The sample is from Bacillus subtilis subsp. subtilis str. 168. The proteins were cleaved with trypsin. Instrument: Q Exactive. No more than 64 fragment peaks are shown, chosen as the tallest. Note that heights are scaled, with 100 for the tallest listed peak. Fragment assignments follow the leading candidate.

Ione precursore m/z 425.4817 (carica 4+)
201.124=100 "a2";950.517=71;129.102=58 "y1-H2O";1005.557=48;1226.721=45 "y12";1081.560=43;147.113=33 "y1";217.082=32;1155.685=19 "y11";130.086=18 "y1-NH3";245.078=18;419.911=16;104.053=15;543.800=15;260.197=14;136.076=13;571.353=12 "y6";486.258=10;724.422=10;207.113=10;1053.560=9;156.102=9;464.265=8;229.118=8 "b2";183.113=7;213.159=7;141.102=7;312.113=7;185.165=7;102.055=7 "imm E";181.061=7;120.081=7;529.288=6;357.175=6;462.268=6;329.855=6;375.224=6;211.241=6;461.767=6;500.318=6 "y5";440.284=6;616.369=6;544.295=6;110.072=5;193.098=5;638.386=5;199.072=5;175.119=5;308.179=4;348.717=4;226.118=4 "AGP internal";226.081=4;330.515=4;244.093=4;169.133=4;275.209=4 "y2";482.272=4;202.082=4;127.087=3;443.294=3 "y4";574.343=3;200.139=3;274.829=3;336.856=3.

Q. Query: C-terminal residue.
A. Lysine [K].

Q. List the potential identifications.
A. DIDEATDRVIAGPAKK
Estimated confidence: 99%
Also possible: none close